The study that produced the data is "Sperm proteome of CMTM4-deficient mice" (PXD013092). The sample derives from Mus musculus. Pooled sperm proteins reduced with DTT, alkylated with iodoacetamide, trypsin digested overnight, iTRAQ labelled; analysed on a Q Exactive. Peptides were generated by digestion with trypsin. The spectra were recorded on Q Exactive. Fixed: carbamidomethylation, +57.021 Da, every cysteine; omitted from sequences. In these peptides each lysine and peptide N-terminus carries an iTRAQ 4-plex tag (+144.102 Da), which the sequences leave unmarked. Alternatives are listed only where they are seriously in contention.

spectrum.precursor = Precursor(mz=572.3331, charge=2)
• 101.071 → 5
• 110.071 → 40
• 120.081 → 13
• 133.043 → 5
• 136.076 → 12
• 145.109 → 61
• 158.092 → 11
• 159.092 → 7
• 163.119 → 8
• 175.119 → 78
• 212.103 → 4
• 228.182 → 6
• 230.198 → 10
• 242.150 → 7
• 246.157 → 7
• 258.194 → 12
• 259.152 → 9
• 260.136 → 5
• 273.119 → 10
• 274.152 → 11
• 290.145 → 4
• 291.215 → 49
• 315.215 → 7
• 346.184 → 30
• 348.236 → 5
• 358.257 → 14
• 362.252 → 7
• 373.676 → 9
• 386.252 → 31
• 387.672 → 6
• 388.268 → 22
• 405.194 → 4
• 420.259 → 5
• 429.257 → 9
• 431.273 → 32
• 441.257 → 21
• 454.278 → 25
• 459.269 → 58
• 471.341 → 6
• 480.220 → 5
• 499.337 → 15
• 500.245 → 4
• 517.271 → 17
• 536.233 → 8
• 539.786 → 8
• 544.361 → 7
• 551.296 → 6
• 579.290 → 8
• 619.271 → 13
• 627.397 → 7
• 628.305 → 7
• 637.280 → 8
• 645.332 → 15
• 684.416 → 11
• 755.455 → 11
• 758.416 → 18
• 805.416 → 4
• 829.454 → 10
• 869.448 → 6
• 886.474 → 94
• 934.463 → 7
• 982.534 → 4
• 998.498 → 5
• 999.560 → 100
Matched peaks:
175.119 y1 +R
290.145 y2 +D
517.271 y5 +GAV
645.332 y6 +Q
758.416 y7 +L
829.454 y8 +A
886.474 y9 +G
258.194 b1 +I
315.215 b2 +G
386.252 b3 +A
499.337 b4 +L
627.397 b5 +Q
684.416 b6 +G
755.455 b7 +A
158.092 y1-NH3
273.119 y2-NH3
500.245 y5-NH3
628.305 y6-NH3
869.448 y9-NH3
230.198 a1
358.257 a3
471.341 a4
242.150 GAL internal
101.071 imm Q
145.109 tag ion
Interpretation: IGALQGAVDR
Reliability: 0.99
Also possible: n/a
Modifications: only the fixed ones | Error: -1.1 ppm | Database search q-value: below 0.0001 | Protein's organism: Mus musculus